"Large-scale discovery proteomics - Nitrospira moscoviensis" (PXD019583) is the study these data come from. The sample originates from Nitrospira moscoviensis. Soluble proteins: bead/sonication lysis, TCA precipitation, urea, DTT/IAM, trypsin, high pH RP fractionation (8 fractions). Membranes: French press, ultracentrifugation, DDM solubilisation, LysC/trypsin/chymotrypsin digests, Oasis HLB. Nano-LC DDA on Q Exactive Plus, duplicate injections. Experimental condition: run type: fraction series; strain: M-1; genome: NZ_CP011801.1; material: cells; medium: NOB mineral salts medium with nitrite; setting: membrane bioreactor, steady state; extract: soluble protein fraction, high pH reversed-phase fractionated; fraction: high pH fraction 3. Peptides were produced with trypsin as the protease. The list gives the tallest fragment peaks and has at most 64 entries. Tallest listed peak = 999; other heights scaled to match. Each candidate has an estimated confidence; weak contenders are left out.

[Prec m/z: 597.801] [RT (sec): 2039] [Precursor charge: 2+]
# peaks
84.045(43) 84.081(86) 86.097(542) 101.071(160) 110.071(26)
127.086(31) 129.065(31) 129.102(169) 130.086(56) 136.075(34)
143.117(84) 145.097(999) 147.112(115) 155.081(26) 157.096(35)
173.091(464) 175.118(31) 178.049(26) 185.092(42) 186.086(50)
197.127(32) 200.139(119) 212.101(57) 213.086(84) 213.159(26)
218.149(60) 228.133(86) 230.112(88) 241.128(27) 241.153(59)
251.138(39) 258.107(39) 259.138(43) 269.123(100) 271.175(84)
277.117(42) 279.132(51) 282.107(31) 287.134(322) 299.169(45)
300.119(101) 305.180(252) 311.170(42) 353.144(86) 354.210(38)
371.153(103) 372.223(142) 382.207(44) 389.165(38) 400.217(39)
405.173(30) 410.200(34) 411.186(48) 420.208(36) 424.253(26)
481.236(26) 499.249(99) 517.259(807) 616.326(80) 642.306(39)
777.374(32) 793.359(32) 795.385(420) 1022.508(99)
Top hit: not identified